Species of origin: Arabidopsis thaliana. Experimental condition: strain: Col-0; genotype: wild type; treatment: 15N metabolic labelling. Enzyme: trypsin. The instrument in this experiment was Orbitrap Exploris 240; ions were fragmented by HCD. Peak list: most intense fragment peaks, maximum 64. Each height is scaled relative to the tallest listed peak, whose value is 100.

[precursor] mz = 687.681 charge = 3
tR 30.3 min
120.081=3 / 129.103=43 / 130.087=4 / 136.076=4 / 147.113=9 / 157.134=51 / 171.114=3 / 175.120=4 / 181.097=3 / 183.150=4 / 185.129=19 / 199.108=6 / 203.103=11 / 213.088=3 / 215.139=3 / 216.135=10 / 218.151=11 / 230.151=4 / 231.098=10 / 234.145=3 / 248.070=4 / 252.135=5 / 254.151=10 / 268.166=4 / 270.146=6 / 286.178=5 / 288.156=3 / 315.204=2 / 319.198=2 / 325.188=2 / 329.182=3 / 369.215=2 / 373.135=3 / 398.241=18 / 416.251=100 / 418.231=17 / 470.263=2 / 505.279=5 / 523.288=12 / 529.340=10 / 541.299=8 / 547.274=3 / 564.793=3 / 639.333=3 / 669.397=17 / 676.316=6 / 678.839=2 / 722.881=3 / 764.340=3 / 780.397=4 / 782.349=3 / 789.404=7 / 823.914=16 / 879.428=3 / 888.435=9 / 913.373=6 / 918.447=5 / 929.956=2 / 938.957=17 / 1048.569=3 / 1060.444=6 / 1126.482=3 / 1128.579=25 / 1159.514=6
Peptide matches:
1. ALTESDSTKPLEIEEPSSK (99%)
Modifications: none
Formula: C87H145N21O36
Intensity explained: 46%
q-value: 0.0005
Measured neutral mass: 2060.021 Da
Cleavage: one end was not made by the enzyme
Fragment annotation:
129.103,y(1)-H2O
130.087,y(1)-NH3
147.113,y(1)
157.134,a(2)
185.129,b(2)
216.135,y(2)-H2O
234.145,y(2)
268.166,b(3)-H2O
286.178,b(3)
418.231,y(4)
547.274,y(5)
564.793,y(10)++
676.316,y(6)
722.881,y(13)++
780.397,y(14)++
789.404,y(7)
823.914,y(15)++
879.428,y(16)-H2O++
888.435,y(16)++
918.447,y(8)
929.956,y(17)-H2O++
938.957,y(17)++
1128.579,y(10)